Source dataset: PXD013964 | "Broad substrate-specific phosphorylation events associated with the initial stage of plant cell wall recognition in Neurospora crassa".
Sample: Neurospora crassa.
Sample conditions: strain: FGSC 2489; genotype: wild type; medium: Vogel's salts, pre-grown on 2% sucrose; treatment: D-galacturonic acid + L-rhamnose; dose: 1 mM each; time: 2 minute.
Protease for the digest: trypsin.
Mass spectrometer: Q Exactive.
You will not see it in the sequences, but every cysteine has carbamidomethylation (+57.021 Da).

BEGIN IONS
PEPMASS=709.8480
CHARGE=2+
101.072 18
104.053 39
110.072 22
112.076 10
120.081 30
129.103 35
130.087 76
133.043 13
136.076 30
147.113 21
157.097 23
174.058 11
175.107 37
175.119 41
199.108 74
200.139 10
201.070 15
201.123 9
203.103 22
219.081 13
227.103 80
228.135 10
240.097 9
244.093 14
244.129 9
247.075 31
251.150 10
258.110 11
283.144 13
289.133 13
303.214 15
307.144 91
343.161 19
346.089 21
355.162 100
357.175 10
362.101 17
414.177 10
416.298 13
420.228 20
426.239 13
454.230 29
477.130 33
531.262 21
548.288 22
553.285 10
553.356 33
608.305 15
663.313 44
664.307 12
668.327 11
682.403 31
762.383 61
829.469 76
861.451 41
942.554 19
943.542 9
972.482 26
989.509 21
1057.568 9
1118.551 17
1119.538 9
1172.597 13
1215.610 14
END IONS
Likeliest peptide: MDDDIFEHLKR 90%
Modifications: none; Molecular formula: C61H95N17O20S; Precursor mass error: +10.9 ppm; Backbone bonds with an ion: 9 of 10; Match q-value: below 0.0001; From protein: Protein PBDC1 homolog (NCU09442, Q7S1X3); Species: Neurospora crassa
Peak identities: 829.469 [y6]; 175.119 [y1]; 104.053 [imm M]; 477.130 [b4]; 553.356 [y4]; 682.403 [y5]; 247.075 [b2]; 120.081 [imm F]; 110.072 [imm H]; 346.089 [internal DDD]; 942.554 [y7]; 362.101 [b3]; 303.214 [y2]; 416.298 [y3]; 1172.597 [y9]; 219.081 [a2]; 414.177 [internal FEH]; 1057.568 [y8]
Probable second peptide in the scan: TTPEQVVDQICK (2+), giving 147.113 [y1]; 203.103 [b2]; 307.144 [y2]; 420.228 [y3]; 548.288 [y4]; 663.313 [y5]; 762.383 [y6]; 861.451 [y7]; 989.509 [y8]; 1118.551 [y9]; 1215.610 [y10]